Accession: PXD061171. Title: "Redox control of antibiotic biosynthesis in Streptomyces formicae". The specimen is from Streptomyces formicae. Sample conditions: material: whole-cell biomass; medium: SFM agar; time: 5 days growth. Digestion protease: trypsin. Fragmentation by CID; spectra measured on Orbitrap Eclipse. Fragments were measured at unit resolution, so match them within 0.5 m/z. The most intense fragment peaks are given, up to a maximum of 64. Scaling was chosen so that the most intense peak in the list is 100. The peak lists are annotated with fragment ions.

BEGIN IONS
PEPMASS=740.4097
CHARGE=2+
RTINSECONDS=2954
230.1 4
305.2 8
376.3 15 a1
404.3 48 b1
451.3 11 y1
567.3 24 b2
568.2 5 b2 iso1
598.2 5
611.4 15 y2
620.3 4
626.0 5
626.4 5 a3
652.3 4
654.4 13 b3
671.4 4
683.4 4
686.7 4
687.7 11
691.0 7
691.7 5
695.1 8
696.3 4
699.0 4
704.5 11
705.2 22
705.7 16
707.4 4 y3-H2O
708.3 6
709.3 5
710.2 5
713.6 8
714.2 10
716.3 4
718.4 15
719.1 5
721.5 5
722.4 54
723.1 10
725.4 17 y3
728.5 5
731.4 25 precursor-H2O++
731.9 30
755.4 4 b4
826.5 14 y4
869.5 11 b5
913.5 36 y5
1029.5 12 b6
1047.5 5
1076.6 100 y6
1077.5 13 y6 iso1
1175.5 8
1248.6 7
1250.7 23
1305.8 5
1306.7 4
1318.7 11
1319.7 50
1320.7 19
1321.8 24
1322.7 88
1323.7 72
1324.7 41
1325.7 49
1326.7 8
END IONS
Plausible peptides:
1) (tmtpro)-VYSTNC(cam)K(tmtpro) (prob. 0.99)
PTMs: a TMTpro tag on the N-terminus, carbamidomethylation on C6 and a TMTpro tag on K7 | Chemical formula: C52[13C]14H108N12[15N]4O19S | Backbone bonds with an ion: 6 of 6 | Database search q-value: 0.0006 | Neutral mass: 1478.805 Da | Order taken from the database: none